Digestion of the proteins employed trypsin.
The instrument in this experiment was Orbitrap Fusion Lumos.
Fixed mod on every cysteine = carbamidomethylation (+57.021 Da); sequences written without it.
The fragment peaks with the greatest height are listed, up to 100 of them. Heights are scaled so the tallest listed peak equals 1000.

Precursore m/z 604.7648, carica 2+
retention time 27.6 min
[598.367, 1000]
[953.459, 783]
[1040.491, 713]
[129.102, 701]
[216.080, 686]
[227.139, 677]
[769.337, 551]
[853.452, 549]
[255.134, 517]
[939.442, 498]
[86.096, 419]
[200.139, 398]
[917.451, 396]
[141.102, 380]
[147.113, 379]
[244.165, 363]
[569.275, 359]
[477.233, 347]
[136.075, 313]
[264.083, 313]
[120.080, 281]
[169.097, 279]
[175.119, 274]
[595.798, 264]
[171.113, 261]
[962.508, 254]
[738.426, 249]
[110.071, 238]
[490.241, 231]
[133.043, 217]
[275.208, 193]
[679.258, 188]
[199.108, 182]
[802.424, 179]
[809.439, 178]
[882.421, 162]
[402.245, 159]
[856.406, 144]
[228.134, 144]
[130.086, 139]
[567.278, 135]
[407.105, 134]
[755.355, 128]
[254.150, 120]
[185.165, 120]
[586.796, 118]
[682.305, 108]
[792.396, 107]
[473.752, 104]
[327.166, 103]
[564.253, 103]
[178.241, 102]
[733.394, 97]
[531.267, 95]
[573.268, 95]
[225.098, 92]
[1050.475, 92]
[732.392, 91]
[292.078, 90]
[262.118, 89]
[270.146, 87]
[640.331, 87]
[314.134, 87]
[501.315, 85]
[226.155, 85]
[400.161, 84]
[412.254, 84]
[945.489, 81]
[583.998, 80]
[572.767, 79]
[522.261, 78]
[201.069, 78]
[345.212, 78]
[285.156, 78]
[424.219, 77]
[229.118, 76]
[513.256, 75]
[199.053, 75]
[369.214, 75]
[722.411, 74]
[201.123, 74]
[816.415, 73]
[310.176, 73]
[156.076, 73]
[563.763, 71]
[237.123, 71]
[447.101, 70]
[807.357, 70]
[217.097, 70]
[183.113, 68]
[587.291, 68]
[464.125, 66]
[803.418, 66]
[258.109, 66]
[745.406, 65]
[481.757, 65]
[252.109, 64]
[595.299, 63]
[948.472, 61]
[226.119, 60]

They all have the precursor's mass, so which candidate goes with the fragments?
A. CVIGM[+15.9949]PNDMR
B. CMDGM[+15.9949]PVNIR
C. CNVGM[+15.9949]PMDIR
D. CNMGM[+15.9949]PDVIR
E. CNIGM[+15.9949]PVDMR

The answer is B, CMDGM[+15.9949]PVNIR. Counting the matched b and y ions gives 1 for A, 10 for B, 1 for C, 2 for D and 1 for E.

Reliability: confident, 99%
Identified fragments:
* 86.10 = imm. L/I
* 133.04 = a1
* 175.12 = y1
* 264.08 = a2
* 292.08 = b2
* 402.25 = y3
* 407.11 = b3
* 464.13 = b4
* 501.32 = y4
* 572.77 = precursor-CH4SO 2+
* 573.27 = precursor-CH4SO 2+ M+1
* 598.37 = y5
* 738.43 = y7-CH4SO
* 745.41 = y6
* 802.42 = y7
* 853.45 = y8-CH4SO
* 917.45 = y8